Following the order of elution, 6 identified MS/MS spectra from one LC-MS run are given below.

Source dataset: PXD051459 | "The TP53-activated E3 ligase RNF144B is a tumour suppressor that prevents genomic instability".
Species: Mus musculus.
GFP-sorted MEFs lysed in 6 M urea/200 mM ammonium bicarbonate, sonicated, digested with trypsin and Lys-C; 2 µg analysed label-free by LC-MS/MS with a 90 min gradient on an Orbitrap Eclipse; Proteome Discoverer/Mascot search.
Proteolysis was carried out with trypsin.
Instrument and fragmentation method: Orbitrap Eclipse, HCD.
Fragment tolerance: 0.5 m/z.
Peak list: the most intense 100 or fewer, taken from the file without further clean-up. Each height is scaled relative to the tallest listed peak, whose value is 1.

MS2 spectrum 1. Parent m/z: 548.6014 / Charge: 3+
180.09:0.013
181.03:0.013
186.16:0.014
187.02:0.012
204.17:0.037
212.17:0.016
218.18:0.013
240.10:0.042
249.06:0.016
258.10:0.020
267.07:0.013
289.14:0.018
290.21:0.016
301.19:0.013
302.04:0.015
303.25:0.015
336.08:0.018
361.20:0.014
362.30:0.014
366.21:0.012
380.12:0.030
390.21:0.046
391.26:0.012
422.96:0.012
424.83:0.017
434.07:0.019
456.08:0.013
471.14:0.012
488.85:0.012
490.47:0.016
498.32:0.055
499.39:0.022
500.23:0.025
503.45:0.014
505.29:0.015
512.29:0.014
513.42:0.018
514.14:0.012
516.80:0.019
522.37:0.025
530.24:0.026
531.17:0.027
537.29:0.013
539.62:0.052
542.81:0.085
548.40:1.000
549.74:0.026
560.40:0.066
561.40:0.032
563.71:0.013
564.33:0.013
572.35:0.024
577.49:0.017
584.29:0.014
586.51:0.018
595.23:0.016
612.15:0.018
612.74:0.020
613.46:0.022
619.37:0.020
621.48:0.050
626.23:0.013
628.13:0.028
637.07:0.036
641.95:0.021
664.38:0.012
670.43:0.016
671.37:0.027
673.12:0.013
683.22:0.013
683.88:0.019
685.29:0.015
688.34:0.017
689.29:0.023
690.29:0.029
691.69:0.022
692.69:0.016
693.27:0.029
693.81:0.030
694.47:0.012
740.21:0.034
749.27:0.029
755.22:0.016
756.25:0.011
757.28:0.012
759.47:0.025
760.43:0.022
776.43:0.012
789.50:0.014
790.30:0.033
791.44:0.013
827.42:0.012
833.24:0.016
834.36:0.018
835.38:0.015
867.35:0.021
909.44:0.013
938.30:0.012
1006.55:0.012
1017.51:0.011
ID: EQLEHAC(cam)SQGISVGK with an M+1 precursor, probability 99%
Explained intensity: 15%
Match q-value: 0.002
Taxon: Mus musculus
Peak assignments: 204.17: y2, 240.10: b2-18, 258.10: b2, 303.25: y3, 390.21: y4, 391.26: y4 M+1, 500.23: b4, 560.40: y6, 561.40: y6 M+1, 572.35: y11(2+), 637.07: y12(2+), 688.34: y7, 690.29: b6-18, 693.81: y13(2+), 749.27: b14(2+), 1006.55: y10

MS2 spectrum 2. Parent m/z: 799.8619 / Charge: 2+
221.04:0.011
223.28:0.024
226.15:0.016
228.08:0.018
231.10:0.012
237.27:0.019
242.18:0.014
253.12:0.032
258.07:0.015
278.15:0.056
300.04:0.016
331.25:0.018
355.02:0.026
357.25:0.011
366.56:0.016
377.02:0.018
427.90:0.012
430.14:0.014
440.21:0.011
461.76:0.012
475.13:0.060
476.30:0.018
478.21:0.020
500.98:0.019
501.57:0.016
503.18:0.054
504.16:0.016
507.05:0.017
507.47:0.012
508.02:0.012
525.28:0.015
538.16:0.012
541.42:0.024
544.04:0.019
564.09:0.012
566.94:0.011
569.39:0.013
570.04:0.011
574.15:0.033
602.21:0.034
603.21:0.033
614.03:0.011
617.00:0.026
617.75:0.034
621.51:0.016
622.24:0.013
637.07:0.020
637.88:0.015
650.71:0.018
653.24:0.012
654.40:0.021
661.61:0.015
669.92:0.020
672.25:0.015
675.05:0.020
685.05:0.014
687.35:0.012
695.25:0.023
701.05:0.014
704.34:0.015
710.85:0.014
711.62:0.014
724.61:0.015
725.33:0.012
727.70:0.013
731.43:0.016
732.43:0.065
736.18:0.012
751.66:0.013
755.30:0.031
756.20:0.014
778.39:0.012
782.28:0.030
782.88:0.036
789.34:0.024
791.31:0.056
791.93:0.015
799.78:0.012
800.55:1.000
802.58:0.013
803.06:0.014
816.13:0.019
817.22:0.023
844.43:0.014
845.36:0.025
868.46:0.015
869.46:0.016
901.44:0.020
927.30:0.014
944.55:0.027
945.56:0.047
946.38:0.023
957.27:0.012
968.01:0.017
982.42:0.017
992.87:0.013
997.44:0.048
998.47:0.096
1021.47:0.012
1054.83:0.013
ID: SYDHVELTFNDMK, probability 99%
Explained intensity: 17%
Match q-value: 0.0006
Taxon: Mus musculus
Peak assignments: 278.15: y2, 475.13: a4, 503.18: b4, 504.16: b4 M+1, 602.21: b5, 617.75: y10(2+), 654.40: y5, 755.30: y6, 756.20: y6 M+1, 791.31: precursor-18(2+), 844.43: b7, 868.46: y7, 945.56: b8, 946.38: b8 M+1, 997.44: y8

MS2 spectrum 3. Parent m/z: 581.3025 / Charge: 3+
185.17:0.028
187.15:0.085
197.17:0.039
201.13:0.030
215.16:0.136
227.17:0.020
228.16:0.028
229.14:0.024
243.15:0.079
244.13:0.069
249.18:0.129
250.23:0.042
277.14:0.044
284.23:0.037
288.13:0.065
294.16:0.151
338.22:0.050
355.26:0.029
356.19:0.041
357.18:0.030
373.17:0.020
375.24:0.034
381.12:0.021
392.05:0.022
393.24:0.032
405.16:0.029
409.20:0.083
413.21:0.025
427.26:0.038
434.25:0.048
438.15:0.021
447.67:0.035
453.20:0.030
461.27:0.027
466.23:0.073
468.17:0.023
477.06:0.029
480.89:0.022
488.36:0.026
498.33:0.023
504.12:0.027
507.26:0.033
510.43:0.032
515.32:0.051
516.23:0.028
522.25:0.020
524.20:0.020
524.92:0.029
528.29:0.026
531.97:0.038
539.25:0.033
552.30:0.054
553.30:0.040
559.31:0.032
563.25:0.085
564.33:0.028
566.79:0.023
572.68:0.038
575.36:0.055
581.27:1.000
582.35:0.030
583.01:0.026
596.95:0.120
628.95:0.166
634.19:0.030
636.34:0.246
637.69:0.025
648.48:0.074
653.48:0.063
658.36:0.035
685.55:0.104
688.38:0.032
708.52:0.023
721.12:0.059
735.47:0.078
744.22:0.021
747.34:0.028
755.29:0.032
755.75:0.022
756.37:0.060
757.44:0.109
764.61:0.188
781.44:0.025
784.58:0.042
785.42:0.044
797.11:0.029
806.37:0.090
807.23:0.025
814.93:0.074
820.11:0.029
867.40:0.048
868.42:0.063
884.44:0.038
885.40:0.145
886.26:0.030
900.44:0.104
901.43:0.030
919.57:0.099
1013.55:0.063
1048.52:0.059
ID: LTSAINELN(deam)HC(cam)LSLR, probability 99%
Explained intensity: 26%
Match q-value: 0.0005
Taxon: Mus musculus
Peak assignments: 187.15: a2, 197.17: b2-18, 215.16: b2, 288.13: y2, 355.26: b4-18, 373.17: b4, 375.24: y3, 488.36: y4, 507.26: y8(2+), 563.25: y9-17(2+) or y9-18(2+), 628.95: y10(2+), 648.48: y5, 685.55: y11(2+), 721.12: y12(2+), 764.61: y13(2+), 784.58: b14(2+), 785.42: y6, 806.37: y14-17(2+) or y14-18(2+), 814.93: y14(2+), 900.44: y7, 901.43: y7 M+1, 1013.55: y8

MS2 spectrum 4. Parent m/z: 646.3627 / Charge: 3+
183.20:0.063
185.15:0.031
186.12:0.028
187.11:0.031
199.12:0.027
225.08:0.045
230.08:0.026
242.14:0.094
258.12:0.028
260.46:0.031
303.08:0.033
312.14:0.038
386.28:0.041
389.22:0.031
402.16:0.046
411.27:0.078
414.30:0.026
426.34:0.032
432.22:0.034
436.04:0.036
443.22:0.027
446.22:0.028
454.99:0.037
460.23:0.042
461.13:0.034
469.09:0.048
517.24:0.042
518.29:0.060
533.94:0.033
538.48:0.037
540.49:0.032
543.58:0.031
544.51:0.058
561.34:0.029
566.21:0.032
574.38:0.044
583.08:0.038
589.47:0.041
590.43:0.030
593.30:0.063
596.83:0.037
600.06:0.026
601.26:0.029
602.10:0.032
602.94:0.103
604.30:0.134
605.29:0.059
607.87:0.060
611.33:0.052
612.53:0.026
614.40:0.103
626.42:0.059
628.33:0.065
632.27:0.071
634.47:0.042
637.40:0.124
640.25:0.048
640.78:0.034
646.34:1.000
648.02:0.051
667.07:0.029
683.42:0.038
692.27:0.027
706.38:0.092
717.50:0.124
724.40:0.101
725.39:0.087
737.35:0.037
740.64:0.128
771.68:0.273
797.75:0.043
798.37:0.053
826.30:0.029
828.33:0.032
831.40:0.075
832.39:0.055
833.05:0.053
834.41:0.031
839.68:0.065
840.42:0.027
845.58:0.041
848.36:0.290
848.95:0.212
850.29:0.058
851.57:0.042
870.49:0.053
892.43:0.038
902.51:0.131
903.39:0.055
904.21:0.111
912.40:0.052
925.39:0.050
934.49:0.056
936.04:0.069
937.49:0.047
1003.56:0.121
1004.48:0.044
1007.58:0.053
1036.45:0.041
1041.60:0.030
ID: ALHTSTLPITGQLSAAVEK, probability 99%
Explained intensity: 20%
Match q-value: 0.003
Taxon: Mus musculus
Peak assignments: 185.15: b2, 258.12: y2-18, 411.27: b8(2+), 446.22: y4, 517.24: y5, 518.29: b10(2+), 593.30: b6-18, 604.30: y6, 605.29: y6 M+1, 611.33: b6, 706.38: b7-18, 717.50: y7, 724.40: b7, 845.58: y8, 902.51: y9, 903.39: y9 M+1, 934.49: b9, 1003.56: y10, 1004.48: y10 M+1

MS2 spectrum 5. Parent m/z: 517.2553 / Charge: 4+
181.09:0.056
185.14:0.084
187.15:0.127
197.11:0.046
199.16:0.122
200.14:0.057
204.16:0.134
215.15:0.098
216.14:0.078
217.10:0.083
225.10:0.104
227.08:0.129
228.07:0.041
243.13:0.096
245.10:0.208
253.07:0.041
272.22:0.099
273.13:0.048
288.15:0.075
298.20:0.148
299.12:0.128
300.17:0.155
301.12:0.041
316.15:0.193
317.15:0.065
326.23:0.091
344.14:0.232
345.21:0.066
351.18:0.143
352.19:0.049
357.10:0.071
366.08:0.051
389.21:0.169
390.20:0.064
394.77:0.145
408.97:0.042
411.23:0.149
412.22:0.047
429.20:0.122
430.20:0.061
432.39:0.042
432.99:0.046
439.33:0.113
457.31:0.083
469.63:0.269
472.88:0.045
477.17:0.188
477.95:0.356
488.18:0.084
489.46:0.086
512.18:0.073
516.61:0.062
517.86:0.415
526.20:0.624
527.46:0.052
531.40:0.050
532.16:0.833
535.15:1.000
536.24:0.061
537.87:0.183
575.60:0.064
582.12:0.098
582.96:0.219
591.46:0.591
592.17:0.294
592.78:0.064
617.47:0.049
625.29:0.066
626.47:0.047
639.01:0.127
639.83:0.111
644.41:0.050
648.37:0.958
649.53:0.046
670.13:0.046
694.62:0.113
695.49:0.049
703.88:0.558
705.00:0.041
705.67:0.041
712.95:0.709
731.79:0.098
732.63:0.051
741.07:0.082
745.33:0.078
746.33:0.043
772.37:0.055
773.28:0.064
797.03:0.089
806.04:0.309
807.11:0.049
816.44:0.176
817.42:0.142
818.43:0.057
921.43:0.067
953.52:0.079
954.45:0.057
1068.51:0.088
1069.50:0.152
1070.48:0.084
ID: EDVIWELLN(deam)HAQEHFGK, probability 95%
Explained intensity: 29%
Taxon: Bos taurus
Peak assignments: 187.15: y2-17, 204.16: y2, 217.10: a2, 227.08: b2-18, 245.10: b2, 316.15: a3, 326.23: b3-18, 344.14: b3, 351.18: y3, 352.19: y3 M+1, 394.77: y10(3+), 439.33: b4-18, 457.31: b4, 477.17: y8(2+), 488.18: y4, 535.15: y9(2+), 591.46: y10(2+), 625.29: b5-18, 745.33: y6, 746.33: y6 M+1, 772.37: b6, 816.44: y7, 953.52: y8, 954.45: y8 M+1, 1068.51: y9

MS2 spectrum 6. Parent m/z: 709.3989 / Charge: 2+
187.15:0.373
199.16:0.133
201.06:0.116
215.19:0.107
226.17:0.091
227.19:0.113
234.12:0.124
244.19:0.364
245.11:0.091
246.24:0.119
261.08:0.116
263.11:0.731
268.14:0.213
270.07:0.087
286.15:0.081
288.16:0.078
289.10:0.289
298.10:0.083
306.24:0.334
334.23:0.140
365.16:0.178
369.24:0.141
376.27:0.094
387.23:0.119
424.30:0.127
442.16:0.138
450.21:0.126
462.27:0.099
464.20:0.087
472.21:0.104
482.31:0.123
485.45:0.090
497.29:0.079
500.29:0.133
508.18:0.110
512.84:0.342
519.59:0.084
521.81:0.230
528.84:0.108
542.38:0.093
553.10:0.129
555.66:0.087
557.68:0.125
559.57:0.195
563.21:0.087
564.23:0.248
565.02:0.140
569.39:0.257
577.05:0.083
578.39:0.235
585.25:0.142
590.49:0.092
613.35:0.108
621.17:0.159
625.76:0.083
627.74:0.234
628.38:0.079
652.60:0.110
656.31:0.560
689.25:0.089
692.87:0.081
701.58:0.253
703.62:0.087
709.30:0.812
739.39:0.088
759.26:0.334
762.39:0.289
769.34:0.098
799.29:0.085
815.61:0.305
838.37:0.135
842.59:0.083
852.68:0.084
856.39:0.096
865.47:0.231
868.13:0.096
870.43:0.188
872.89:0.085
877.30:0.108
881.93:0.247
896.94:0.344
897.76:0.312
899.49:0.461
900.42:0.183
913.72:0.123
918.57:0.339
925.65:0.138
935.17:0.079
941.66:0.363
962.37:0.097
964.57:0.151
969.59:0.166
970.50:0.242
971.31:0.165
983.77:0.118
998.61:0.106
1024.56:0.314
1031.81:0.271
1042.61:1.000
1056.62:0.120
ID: VSVTIRPGMTLLM, probability 99%
Explained intensity: 28%
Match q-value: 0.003
Peak assignments: 187.15: b2, 263.11: y2, 268.14: b3-18, 286.15: b3, 369.24: b4-18, 376.27: y3, 387.23: b4, 482.31: b5-18, 500.29: b5, 628.38: a6, 656.31: b6, 762.39: y7, 918.57: y8, 941.66: b9, 1024.56: b10-18, 1031.81: y9, 1042.61: b10